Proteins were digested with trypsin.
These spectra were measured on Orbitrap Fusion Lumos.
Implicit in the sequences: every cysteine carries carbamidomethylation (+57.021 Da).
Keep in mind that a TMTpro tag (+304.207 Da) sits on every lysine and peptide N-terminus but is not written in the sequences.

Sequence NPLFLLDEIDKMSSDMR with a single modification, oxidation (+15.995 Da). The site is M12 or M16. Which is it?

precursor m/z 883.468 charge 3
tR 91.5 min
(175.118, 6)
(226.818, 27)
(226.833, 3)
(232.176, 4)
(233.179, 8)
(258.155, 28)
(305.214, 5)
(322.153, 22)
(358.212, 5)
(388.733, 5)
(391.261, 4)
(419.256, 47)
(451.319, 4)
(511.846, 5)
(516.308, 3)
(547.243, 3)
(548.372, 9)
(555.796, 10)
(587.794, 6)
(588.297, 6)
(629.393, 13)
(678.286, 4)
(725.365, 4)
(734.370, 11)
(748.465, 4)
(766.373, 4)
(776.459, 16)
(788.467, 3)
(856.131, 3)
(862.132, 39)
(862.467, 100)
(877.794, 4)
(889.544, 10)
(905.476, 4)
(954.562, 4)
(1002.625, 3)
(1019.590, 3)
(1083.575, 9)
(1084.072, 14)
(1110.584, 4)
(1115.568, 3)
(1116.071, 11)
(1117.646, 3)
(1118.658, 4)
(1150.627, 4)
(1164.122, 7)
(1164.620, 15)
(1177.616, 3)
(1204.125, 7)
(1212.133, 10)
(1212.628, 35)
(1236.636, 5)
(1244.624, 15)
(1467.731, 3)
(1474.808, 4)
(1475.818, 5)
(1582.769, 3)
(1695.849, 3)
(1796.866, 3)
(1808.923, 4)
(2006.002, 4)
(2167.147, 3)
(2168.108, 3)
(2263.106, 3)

The modified site is M16, giving NPLFLLDEIDKMSSDM[+15.9949]R. The evidence from y2 at 322.153 and b15^2+ at 1164.122 fits M16 and not M12.

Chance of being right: 0.99
Peak identities:
m/z 175.118: y1
m/z 258.155: y2-64
m/z 305.214: intact tag
m/z 322.153: y2
m/z 358.212: int PLF
m/z 391.261: a1
m/z 419.256: b1
m/z 516.308: b2
m/z 547.243: y5-64
m/z 555.796: y7-64^2+
m/z 587.794: y7^2+
m/z 588.297: y7^2+ M+1
m/z 629.393: b3
m/z 678.286: y6-64
m/z 734.370: y10-64^2+
m/z 748.465: a4
m/z 766.373: y10^2+
m/z 776.459: b4
m/z 862.132: precursor-64^3+
m/z 862.467: precursor-64^3+ M+1
m/z 877.794: precursor-17^3+
m/z 889.544: b5
m/z 1002.625: b6
m/z 1083.575: y16-64^2+
m/z 1084.072: y16-64^2+ M+1
m/z 1110.584: y7-64
m/z 1115.568: y16^2+
m/z 1117.646: b7
m/z 1118.658: b7 M+1
m/z 1164.122: b15^2+
m/z 1164.620: b15^2+ M+1
m/z 1467.731: y10-64
m/z 1474.808: b10
m/z 1475.818: b10 M+1
m/z 1582.769: y11-64
m/z 1695.849: y12-64
m/z 1808.923: y13-64